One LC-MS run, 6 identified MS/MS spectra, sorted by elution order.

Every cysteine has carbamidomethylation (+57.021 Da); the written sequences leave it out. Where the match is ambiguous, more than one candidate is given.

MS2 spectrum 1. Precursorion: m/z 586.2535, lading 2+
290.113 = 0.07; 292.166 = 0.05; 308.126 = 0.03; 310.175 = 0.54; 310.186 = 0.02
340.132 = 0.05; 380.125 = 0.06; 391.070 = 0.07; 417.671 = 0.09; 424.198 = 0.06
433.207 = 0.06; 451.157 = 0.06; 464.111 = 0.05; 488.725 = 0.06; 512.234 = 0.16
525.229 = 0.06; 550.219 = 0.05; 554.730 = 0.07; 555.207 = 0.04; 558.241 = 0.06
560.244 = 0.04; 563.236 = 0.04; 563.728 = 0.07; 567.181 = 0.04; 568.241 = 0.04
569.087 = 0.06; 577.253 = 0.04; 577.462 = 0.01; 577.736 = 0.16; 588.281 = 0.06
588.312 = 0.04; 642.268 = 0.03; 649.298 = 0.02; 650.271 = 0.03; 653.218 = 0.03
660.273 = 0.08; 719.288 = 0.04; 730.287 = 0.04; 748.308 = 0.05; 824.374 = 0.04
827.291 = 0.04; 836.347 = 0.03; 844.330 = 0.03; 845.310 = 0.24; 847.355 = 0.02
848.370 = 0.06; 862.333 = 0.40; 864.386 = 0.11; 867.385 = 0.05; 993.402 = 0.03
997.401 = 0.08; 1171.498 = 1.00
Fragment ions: 310.175 is y(2) +YK | 512.234 is y(4) +SD | 649.298 is y(5) +H | 864.386 is y(7) +NT | 308.126 is b(3) +GSY | 660.273 is b(6) +NTH | 862.333 is b(8) +SD | 292.166 is y(2)-18 | 847.355 is y(7)-17 | 290.113 is b(3)-18 | 642.268 is b(6)-18 | 730.287 is b(7)-17 | 844.330 is b(8)-18 | 845.310 is b(8)-17 | 577.253 is parent-18^2+ | 577.736 is parent-17^2+ | 1171.498 is parent
Proposed sequence: GSYNTHSDYK
Assignment confidence: fairly high, 90%
Error: -1.5 ppm
Matched intensity: 64%
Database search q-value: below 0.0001
Precursor neutral mass: 1170.492 Da
Stretches of unproven order: G1-Y3, N4-T5, S7-D8, Y9-K10

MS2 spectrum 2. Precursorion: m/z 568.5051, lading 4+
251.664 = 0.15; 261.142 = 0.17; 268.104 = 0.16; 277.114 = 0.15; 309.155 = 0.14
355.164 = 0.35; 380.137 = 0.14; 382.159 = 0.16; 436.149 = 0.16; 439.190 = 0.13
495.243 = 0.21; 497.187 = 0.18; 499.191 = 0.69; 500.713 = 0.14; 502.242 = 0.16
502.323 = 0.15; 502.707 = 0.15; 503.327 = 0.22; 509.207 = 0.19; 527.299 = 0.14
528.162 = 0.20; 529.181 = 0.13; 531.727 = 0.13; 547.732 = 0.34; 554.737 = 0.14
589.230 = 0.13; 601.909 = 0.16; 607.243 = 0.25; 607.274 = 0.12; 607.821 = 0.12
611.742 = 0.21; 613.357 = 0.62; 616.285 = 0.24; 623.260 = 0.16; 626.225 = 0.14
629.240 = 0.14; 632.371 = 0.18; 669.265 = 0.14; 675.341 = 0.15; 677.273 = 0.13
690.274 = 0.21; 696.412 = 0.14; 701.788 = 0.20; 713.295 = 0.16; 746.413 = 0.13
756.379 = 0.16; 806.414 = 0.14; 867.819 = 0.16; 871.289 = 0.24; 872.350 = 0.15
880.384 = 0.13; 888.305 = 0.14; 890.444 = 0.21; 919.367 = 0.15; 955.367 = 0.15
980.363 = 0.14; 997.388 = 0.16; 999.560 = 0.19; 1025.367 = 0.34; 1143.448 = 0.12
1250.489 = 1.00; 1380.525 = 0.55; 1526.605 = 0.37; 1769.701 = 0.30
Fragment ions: 502.323 is y(4) | 251.664 is y(4)^2+ | 497.187 is b(5) | 380.137 is b(7)^2+ +MM | 888.305 is b(8) +E | 1025.367 is b(9) +H | 1250.489 is b(11) +PQ | 690.274 is b(12)^2+ +E | 1526.605 is b(13) +F | 1769.701 is b(15) +NE | 613.357 is y(5)-18
Proposed sequence: CGHAAMMEHPQEFNEILEK
Assignment confidence: fairly high, 90%
Error: -0.2 ppm
Matched intensity: 27%
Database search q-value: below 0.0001
Species: Flavobacterium johnsoniae
Precursor neutral mass: 2269.991 Da
Stretches of unproven order: C1-A5, P10-Q11, N14-E15, I16-K19

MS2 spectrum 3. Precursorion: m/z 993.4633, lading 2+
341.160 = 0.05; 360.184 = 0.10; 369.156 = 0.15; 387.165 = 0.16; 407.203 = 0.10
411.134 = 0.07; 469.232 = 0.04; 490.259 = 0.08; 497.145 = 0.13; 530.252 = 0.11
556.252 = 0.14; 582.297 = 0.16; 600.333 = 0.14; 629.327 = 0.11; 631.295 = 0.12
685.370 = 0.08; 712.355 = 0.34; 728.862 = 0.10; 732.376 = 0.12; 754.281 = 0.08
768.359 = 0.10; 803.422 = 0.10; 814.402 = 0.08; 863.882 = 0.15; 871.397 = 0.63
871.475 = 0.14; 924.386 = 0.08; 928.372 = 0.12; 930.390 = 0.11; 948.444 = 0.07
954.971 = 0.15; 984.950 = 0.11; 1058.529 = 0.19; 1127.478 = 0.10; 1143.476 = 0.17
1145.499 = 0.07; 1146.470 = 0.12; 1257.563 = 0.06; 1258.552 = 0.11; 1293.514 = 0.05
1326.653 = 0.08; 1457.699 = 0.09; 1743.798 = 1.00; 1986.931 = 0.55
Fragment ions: 490.259 is y(4) | 768.359 is y(6) +DY | 928.372 is y(7) +C | 1143.476 is y(9) +NT | 871.397 is y(15)^2+ | 530.252 is b(5) | 631.295 is b(6) +T | 1058.529 is b(10) | 712.355 is b(7)-18 | 984.950 is parent-17^2+
Proposed sequence: MLPGMTVINTCDYNQTK
Assignment confidence: fairly high, 90%
Error: +3.2 ppm
Matched intensity: 29%
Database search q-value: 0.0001
Precursor neutral mass: 1984.912 Da
Stretches of unproven order: M1-L2, P3-M5, V7-I8, N9-T10, D12-Y13, N14-K17

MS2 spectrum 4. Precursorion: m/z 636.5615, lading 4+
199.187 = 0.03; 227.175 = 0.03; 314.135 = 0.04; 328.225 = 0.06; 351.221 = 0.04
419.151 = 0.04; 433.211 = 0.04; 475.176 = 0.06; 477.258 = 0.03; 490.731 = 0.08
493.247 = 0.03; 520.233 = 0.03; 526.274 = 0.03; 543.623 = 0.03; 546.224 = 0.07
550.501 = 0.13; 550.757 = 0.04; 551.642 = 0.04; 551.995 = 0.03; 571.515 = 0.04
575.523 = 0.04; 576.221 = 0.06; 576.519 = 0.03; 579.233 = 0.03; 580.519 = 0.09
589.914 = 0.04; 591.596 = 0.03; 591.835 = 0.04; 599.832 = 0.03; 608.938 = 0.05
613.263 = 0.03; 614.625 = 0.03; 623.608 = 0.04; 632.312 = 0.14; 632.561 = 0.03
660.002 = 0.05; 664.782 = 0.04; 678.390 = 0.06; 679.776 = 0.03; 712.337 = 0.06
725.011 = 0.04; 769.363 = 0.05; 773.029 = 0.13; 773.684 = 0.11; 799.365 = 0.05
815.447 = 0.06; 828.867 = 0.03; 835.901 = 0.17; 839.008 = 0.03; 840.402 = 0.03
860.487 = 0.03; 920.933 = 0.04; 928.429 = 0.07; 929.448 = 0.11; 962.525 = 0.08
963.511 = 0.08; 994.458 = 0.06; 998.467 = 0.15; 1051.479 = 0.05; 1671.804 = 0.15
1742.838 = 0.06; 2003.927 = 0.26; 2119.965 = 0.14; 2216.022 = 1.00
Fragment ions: 678.390 is y(5) | 815.447 is y(6) +H | 962.525 is y(7) +F | 599.832 is y(9)^2+ +HV | 835.901 is y(13)^2+ | 2003.927 is y(16) +FDA | 2216.022 is y(18) +PD | 773.029 is y(19)^3+ +T | 227.175 is b(2) +II | 328.225 is b(3) +T | 1051.479 is y(17)-17^2+ | 632.312 is parent-17^4+ | 314.135 is int TPD | 546.224 is int PDFDA | 632.561 is parent-17^4+ isotope
Proposed sequence: IITPDFDANENDHVFHQYVLR
Assignment confidence: fairly high, 90%
Error: -2.8 ppm
Matched intensity: 45%
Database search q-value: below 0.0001
Species: Flavobacterium johnsoniae
Precursor neutral mass: 2542.217 Da
Stretches of unproven order: P4-D5, F6-A8, N9-D12, H13-V14, Q17-R21

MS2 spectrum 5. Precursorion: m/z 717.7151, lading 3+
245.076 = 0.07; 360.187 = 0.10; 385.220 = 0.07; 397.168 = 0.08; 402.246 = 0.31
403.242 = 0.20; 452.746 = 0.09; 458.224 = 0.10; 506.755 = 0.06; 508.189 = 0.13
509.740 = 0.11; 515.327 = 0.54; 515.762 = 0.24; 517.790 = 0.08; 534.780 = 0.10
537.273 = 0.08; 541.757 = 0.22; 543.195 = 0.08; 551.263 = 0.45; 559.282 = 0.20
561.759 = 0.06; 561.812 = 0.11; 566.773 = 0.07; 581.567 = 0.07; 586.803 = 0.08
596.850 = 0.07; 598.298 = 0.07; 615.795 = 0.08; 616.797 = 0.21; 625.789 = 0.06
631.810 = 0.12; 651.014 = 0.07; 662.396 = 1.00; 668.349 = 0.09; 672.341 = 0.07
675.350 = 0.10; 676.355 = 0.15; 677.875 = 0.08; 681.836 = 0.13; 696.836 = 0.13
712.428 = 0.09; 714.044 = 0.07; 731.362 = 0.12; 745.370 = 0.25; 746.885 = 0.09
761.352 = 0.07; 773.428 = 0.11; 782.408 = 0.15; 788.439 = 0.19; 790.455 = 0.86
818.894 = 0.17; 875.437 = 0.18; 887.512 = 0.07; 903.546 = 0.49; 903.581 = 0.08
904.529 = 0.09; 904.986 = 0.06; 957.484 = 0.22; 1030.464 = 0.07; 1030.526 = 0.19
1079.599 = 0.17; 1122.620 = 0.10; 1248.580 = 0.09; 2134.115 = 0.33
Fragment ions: 402.246 is y(4) | 515.327 is y(5) +I | 662.396 is y(6) +F | 790.455 is y(7) +Q | 903.546 is y(8) +L | 517.790 is y(9)^2+ +M | 360.187 is b(3) +VPY | 1030.526 is b(9) | 515.762 is b(9)^2+ | 559.282 is b(10)^2+ +S | 1248.580 is b(11) +M | 745.370 is b(13)^2+ +LQ | 818.894 is b(14)^2+ +F | 875.437 is b(15)^2+ +I | 385.220 is y(4)-17 | 773.428 is y(7)-17 | 506.755 is b(9)-18^2+ | 615.795 is b(11)-18^2+ | 672.341 is b(12)-18^2+
Proposed sequence: VPYKGELNESMLQFIGGLR
Assignment confidence: fairly high, 90%
Error: +1.9 ppm
Matched intensity: 49%
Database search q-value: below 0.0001
Species: Flavobacterium johnsoniae
Precursor neutral mass: 2150.123 Da
Stretches of unproven order: V1-Y3, K4-E9, G16-R19

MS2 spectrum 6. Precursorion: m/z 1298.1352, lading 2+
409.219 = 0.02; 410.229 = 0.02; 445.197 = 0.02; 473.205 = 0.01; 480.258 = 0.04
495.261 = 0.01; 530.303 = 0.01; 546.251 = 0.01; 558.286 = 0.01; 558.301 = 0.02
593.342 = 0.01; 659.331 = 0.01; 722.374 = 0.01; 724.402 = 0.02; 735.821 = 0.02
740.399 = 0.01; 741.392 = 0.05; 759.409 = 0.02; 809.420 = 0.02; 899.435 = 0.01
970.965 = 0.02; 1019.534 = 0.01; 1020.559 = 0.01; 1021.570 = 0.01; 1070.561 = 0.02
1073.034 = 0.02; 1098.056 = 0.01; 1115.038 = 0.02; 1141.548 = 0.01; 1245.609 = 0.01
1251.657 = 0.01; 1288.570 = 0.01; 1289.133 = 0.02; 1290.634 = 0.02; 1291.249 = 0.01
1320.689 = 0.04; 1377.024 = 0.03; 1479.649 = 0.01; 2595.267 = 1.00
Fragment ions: 409.219 is y(3) +SFR | 480.258 is y(4) +A | 593.342 is y(5) +I | 722.374 is y(6) +E | 809.420 is y(7) +S | 1019.534 is y(9) +PI | 1320.689 is y(12) +ATE | 445.197 is b(4) | 558.286 is b(5) +I | 659.331 is b(6) +T | 740.399 is b(7)-18 | 741.392 is b(7)-17 | 1289.133 is parent-18^2+ | 2595.267 is parent
Proposed sequence: TSQQITVEDCIATEPISEIASFR
Assignment confidence: fairly high, 90%
Error: +0.9 ppm
Matched intensity: 77%
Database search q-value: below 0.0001
Species: Flavobacterium johnsoniae
Precursor neutral mass: 2594.256 Da
Stretches of unproven order: T1-Q4, V7-I11, A12-E14, P15-I16, S21-R23

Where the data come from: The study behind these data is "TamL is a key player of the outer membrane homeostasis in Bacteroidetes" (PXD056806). Sample source (organism): Flavobacterium johnsoniae. Sample conditions: medium: CYE medium. Cleavage enzyme: trypsin. The instrument used was timsTOF Pro.